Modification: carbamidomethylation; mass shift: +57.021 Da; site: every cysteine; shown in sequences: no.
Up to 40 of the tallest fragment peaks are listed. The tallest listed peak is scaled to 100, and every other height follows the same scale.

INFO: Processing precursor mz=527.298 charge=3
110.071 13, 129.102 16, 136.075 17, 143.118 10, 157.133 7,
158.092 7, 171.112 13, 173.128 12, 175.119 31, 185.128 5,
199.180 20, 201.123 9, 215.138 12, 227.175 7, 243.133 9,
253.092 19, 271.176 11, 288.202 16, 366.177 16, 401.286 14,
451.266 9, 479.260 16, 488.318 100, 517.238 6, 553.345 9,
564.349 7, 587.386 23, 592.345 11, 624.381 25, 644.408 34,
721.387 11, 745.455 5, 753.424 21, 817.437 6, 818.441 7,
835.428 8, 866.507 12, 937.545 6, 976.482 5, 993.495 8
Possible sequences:
  LLDHIENTGVSLIR (prob. 0.99)
PTMs: none
Share of listed intensity explained: 72%
Backbone bonds with an ion: 11 of 13
Species: Phaeodactylum tricornutum
Observed mass: 1578.872 Da
Order not shown by the fragments: D3-H4
Interpreted peaks:
488.318  y_4
644.408  y_6
175.119  y_1
587.386  y_5
199.180  a_2
253.092  int(DH)
288.202  y_2
366.177  int(LDH)
479.260  b_4
401.286  y_3
110.071  imm(H)
173.128  int(SL-28)
215.138  int(IE-28)
592.345  b_5
721.387  b_6
271.176  y_2-17
243.133  int(IE)
201.123  int(SL)
451.266  a_4
835.428  b_7
993.495  b_9
564.349  a_5
158.092  y_1-17
227.175  b_2
745.455  y_7

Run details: Organism of origin: Phaeodactylum tricornutum. Sample conditions: material: cells. Peptides were produced with trypsin as the protease. The experiment used Q Exactive Plus as its mass spectrometer.